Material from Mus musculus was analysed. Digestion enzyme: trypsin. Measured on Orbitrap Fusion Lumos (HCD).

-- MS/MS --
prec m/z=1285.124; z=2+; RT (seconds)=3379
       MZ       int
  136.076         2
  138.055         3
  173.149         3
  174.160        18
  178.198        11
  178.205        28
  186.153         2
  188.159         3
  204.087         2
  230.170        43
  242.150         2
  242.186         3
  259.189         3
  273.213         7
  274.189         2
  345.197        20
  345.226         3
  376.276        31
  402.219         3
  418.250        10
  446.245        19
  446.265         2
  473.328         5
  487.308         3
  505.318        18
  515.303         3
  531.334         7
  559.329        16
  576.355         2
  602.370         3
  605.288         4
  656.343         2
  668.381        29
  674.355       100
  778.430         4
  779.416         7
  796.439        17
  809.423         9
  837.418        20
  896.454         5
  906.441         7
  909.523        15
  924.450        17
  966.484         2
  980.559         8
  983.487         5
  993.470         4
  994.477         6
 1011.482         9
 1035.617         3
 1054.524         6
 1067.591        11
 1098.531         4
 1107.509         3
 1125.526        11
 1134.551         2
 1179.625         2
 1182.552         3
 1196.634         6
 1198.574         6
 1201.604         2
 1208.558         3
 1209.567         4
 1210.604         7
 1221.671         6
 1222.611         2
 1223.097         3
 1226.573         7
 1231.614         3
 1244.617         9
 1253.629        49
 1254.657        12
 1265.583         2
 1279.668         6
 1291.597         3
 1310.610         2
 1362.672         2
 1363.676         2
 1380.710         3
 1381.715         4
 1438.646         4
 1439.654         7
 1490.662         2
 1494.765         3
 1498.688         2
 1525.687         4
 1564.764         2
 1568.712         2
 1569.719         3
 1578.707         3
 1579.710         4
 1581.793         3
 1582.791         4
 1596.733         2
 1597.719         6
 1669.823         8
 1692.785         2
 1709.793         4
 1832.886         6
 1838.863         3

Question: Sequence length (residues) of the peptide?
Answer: Its length is 18 residues.

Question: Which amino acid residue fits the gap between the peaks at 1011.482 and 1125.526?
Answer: Taking the difference yields 114.044, in agreement with asparagine (N), residue mass 114.043.

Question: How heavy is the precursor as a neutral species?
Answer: 2568.233 Da = 2 × (m/z − 1.00728).

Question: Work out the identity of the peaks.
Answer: imm Y at 136.076, tag ion at 230.170, int. LQ at 242.150, b1 at 345.197, y1 at 376.276, a2 at 418.250, b2 at 446.245, y2-H2O at 487.308, y2 at 505.318, a3 at 531.334, b3 at 559.329, b4-H2O at 656.343, y3 at 668.381, b4 at 674.355, y4-H2O at 778.430, y4-NH3 at 779.416, y4 at 796.439, a5 at 809.423, b5 at 837.418, a6 at 896.454, b6-H2O at 906.441, y5 at 909.523, b6 at 924.450, y6 at 980.559, a7 at 983.487, b7-H2O at 993.470, b7 at 1011.482, y7 at 1067.591, b8-H2O at 1107.509, b8 at 1125.526, y8 at 1196.634, a9 at 1198.574, b9-H2O at 1208.558, b9-H2O 13C at 1209.567, b9 at 1226.573, y9-CH4SO at 1279.668, b11-CH4SO at 1438.646, y11-CH4SO at 1494.765, b12-CH4SO at 1525.687, y12-CH4SO at 1581.793, y12-CH4SO 13C at 1582.791

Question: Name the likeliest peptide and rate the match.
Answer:
1) [TMT6plex]-DTLDYSSNTM[Oxidation]ESALQYEK[TMT6plex]: 0.99